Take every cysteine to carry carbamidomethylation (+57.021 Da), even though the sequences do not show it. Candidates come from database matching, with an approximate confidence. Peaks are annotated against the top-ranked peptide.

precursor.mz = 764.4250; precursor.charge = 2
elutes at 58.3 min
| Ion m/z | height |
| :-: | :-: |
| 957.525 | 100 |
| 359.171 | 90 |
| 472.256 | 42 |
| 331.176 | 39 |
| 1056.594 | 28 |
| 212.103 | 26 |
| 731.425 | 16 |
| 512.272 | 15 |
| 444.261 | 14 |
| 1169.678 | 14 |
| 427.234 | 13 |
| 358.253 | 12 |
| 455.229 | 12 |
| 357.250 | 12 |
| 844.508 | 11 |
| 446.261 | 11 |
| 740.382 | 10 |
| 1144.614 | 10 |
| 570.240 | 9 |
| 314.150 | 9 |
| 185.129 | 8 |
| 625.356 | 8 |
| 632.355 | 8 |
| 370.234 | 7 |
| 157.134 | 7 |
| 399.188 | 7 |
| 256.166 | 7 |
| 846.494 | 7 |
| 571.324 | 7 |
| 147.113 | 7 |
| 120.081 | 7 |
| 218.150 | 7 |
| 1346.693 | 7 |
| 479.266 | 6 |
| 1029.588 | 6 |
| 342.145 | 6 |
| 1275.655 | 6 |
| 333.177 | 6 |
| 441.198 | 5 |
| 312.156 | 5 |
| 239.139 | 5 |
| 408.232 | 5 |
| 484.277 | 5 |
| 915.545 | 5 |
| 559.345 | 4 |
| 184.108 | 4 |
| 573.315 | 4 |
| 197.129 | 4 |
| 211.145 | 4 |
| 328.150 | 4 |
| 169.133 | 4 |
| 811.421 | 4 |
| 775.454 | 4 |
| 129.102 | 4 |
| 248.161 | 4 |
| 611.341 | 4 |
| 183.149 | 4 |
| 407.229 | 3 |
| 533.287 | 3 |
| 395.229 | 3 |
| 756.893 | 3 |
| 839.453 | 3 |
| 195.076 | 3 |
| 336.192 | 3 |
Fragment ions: 147.113 = y1, 218.150 = y2, 333.177 = y3, 446.261 = y4, 559.345 = y5, 731.425 = y7, 957.525 = y9, 479.266 = y9^2+, 1056.594 = y10, 1169.678 = y11, 212.103 = b2, 359.171 = b3, 472.256 = b4, 571.324 = b5, 129.102 = y1-H2O, 195.076 = b2-NH3, 342.145 = b3-NH3, 455.229 = b4-NH3, 184.108 = a2, 331.176 = a3, 444.261 = a4, 157.134 = AI-CO internal, 169.133 = VP-CO internal, 185.129 = AI internal, 197.129 = VP internal, 328.150 = PET internal, 399.188 = PETA internal, 512.272 = PETAI internal, 625.356 = PETAII internal, 120.081 = immonium F
Proposed sequence: (+26)-QGFIVPETAIIDAK (prob. 90%)
Precursor error: +0.7 ppm | From protein: N-acetyl-gamma-glutamyl-phosphate reductase (argC, P54899) | Protein positions: 169-182 | Precursor neutral mass: 1526.835 Da | Order taken from the database: Q1-G2, P6-E7, T8-A9

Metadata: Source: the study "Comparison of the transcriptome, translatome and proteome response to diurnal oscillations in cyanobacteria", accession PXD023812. The sample was obtained from Synechocystis sp. PCC 6803 substr. GT-I. Sample conditions: strain: PCC 6803 substrain GT-I; material: cells; medium: BG-11; setting: turbidostat photobioreactor, artificial day-night light regime, 7% CO2. The proteins had been digested by trypsin. Acquisition: HCD on Q Exactive HF.